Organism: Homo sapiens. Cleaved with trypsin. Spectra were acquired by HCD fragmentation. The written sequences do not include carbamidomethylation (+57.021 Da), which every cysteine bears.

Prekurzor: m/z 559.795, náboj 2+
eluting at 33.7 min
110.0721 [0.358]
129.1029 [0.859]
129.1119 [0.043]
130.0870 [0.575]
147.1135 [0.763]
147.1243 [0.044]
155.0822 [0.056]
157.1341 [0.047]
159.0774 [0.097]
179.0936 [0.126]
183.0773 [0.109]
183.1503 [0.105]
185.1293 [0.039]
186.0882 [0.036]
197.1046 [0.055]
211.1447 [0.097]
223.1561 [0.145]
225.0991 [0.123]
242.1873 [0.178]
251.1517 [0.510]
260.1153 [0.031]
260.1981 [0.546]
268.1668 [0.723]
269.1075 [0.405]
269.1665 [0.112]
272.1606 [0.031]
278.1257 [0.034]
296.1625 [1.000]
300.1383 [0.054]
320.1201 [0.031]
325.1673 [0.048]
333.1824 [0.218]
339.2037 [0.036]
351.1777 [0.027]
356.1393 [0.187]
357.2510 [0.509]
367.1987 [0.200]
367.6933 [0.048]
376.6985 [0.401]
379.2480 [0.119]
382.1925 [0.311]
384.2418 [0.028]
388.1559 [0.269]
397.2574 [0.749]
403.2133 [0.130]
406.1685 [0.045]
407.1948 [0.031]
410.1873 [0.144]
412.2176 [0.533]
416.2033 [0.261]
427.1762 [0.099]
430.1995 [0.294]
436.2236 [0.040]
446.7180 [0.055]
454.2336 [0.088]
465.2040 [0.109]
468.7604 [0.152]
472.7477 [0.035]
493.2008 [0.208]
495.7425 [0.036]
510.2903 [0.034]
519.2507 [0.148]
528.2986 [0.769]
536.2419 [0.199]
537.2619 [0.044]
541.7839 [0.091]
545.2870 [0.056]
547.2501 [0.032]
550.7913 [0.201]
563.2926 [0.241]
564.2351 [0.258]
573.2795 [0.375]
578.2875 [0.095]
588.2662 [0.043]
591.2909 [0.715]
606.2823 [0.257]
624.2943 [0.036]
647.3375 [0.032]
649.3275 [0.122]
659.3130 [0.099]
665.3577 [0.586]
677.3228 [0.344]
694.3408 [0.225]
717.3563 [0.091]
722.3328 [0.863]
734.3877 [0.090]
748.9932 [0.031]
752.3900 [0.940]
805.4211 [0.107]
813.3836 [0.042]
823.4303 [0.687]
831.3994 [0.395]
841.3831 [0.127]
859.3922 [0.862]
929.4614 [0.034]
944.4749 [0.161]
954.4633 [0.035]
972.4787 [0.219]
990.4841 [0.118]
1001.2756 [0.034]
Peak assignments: 147.1135 is y1, 260.1981 is y2, 397.2574 is y3, 528.2986 is y4, 665.3577 is y5, 333.1824 is y5(2+), 752.3900 is y6, 376.6985 is y6(2+), 823.4303 is y7, 412.2176 is y7(2+), 468.7604 is y8(2+), 183.0773 is b2, 296.1625 is b3, 367.1987 is b4, 454.2336 is b5, 591.2909 is b6, 722.3328 is b7, 859.3922 is b8, 430.1995 is b8(2+), 972.4787 is b9, 129.1029 is y1-18, 130.0870 is y1-17, 242.1873 is y2-18, 379.2480 is y3-18, 510.2903 is y4-18, 367.6933 is y6-18(2+), 805.4211 is y7-18, 403.2133 is y7-18(2+), 436.2236 is b5-18, 573.2795 is b6-18, 841.3831 is b8-18, 954.4633 is b9-18, 155.0822 is a2, 268.1668 is a3, 339.2037 is a4, 563.2926 is a6, 694.3408 is a7, 831.3994 is a8, 944.4749 is a9, 550.7913 is parent-18(2+), 157.1341 is internal AI-28, 159.0774 is internal AS, 185.1293 is internal AI, 197.1046 is internal SH-28, 223.1561 is internal HL-28, 225.0991 is internal SH, 251.1517 is internal HL, 269.1075 is internal HM, 272.1606 is internal IAS, 356.1393 is internal SHM, 382.1925 is internal MHL, 406.1685 is internal HMH, 427.1762 is internal ASHM, 493.2008 is internal SHMH, 519.2507 is internal HMHL, 110.0721 is imm. H
Candidates, best first:
  (-17.03)-QAIASHMHLK	confident
Elemental formula: C49H79N15O13S | Backbone bonds with an ion: 8 of 9 | Protein match: Protein Wnt-3a (WNT3A, P56704) | Residues: 193-202 | Organism: Homo sapiens | Measured neutral mass: 1117.575 Da